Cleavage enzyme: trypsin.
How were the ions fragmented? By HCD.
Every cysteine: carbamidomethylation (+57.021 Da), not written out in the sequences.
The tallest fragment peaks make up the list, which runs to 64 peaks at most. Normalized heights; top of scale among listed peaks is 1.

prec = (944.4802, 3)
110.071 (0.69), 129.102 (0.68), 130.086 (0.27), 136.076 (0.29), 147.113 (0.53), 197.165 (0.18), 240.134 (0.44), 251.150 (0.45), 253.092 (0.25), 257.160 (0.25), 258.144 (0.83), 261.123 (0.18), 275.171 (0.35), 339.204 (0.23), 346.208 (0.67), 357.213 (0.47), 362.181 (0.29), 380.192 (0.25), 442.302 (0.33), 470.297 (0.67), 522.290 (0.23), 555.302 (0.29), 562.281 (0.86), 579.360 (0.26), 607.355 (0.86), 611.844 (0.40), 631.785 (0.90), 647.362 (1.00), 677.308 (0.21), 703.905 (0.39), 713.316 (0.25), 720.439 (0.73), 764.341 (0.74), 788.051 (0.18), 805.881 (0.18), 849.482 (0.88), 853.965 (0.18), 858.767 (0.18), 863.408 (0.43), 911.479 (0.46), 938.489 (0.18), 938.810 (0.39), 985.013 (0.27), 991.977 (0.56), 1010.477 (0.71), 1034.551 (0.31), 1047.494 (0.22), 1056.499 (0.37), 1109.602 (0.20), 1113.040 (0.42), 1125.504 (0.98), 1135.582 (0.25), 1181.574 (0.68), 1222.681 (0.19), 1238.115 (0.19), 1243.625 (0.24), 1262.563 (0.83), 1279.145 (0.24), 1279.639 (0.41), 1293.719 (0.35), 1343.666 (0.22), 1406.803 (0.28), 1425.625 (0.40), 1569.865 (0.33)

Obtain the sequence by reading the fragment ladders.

Precursor neutral mass is 2830.419 Da (m/z 944.4802, charge state 3+).

y ions: C-terminus first, starting mass water plus a proton (19.018):
y1 147.113: +128.095 = K
y2 275.171: +128.058 = Q
y3 346.208: +71.037 = A
y5 562.281: +216.073 = a gap that may be D + T, or E + S (this step gives no order)
y6 677.308: +115.027 = D
y7 764.341: +87.033 = S
y8 863.408: +99.067 = V
y9 1010.477: +147.069 = F
y10 1125.504: +115.027 = D
y11 1262.563: +137.059 = H
y12 1425.625: +163.062 = Y
Last y -> MH+ (whole peptide): 1405.80 = a gap, left open

The b-ion series, read from the N-terminus, with a start of 1.007 (one proton):
b2 258.144: +257.137 = a gap that may be E + K, or R + T (this step gives no order)
b3 357.213: +99.069 = V
b4 470.297: +113.084 = L/I
b5 607.355: +137.058 = H
b6 720.439: +113.084 = L/I
b7 849.482: +129.043 = E
b9 1109.602: +260.120 = a gap that may be L/I + M(+15.99), or P + Y (this step gives no order)
b10 1222.681: +113.079 = L/I
b11 1293.719: +71.038 = A
b12 1406.803: +113.084 = L/I
b13 1569.865: +163.062 = Y

So far the sequence reads <257.137>VLHLE<260.120>LALYHDFVSD<216.073>AQK, with masses in place of the unread parts. Each L may be isoleucine.

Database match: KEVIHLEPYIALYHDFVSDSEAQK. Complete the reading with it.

The gap of 257.137 is KE, calculated 257.138.
The gap of 260.120 is PY, calculated 260.116.
The gap of 216.073 is SE, calculated 216.075.
The peptide's calculated mass is 2830.418 Da.

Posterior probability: 0.99
Peak annotations: 647.362 (b11++), 1125.504 (y10+), 631.785 (y11++), 849.482 (b7+), 562.281 (y5+), 607.355 (b5+), 258.144 (b2+), 1262.563 (y11+), 764.341 (y7+), 720.439 (b6+), 1010.477 (y9+), 110.071 (imm. H), 129.102 (y1-H2O+), 1181.574 (y20++), 470.297 (b4+), 346.208 (y3+), 991.977 (y17++), 147.113 (y1+), 357.213 (b3+), 911.479 (b15++), 251.150 (IH internal), 240.134 (b2-H2O+), 863.408 (y8+), 1113.040 (y19++), 1425.625 (y12+), 611.844 (b10++), 938.810 (p-NH3+++), 703.905 (b12++), 1056.499 (y18++), 275.171 (y2+), 1293.719 (b11+), 1569.865 (b13+), 442.302 (a4+), 1034.551 (b17++), 362.181 (HLE-H2O internal), 136.076 (imm. Y), 555.302 (b9++), 1406.803 (b12+), 130.086 (y1-NH3+), 985.013 (b16++), 579.360 (a5+), 1135.582 (b19++), 713.316 (y12++), 380.192 (HLE internal), 253.092 (HD internal), 257.160 (y2-H2O+), 1243.625 (b21++), 339.204 (b3-H2O+), 1047.494 (y18-H2O++), 677.308 (y6+), 1109.602 (b9+), 1222.681 (b10+), 1238.115 (y21++), 853.965 (b14++), 261.123 (PY internal), 858.767 (y22+++)